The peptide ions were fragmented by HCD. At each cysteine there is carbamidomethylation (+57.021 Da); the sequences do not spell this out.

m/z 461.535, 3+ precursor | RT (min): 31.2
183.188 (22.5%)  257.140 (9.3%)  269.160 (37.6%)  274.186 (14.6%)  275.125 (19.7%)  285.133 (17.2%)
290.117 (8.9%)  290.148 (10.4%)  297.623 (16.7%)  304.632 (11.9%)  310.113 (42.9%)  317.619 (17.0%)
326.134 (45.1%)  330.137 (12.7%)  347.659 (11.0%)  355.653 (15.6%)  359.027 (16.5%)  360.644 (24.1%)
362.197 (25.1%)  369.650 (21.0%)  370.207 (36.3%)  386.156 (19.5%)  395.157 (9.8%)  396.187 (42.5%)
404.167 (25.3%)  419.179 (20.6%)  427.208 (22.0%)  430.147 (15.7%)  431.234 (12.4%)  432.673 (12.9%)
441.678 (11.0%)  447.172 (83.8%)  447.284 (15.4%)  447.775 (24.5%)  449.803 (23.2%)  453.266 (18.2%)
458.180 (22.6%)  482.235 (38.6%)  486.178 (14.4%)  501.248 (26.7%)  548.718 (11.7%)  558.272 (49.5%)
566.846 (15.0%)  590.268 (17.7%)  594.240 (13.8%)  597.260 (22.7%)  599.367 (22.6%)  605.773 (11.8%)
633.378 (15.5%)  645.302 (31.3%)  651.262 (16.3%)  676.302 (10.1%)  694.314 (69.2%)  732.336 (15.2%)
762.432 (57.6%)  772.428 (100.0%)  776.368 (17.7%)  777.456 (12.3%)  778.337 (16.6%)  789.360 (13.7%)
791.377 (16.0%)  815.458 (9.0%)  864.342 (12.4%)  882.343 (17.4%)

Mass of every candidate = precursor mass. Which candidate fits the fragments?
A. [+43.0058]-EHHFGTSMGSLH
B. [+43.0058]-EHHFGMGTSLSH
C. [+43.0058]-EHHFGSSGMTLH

C fits best.

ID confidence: 99%
Identified fragments: y2 at 269.160, y3 at 370.207, y4 at 501.248, y5 at 558.272, y6 at 645.302, y7 at 732.336, y8 at 789.360, y11²⁺ at 605.773, b2 at 310.113, b3 at 447.172, b4 at 594.240, b4²⁺ at 297.623, b5 at 651.262, b5²⁺ at 326.134, b6²⁺ at 369.650, b8 at 882.343, b8²⁺ at 441.678, b6-H2O²⁺ at 360.644, b8-H2O at 864.342, b8-H2O²⁺ at 432.673, b10-H2O²⁺ at 548.718, a3 at 419.179, internal HF-CO at 257.140, internal HH at 275.125, internal HF at 285.133, internal GMT at 290.117